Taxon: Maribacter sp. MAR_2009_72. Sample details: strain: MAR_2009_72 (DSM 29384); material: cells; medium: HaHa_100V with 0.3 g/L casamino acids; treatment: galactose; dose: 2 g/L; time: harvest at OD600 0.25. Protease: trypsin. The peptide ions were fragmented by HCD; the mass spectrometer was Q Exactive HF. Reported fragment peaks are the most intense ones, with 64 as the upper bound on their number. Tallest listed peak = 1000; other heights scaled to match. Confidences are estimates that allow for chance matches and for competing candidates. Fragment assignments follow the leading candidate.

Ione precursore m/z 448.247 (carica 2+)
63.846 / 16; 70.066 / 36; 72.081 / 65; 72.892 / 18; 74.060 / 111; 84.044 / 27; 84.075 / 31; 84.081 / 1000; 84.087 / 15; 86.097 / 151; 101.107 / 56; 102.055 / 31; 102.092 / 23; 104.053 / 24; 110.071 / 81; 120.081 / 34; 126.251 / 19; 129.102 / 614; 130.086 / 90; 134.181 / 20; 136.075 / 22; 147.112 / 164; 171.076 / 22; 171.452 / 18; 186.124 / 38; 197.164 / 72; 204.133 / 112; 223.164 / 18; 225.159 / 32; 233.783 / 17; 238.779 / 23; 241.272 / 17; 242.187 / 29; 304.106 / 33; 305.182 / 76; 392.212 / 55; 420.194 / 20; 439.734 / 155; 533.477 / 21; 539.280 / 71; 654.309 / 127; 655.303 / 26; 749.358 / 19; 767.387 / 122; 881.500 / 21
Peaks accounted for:
147.112,y1
204.133,y2
305.182,y3
392.212,y4
539.280,y5
654.309,y6
767.387,y7
242.187,b2
129.102,y1-18
130.086,y1-17
186.124,y2-18
225.159,b2-17
101.107,a1
439.734,parent-17^2
74.060,imm. T
84.081,imm. K-17
86.097,imm. L/I
120.081,imm. F
Putative peptide: KLDFSTGK, very high
Intensity explained: 80%; Neutral mass: 894.479 Da; Order taken from the database: none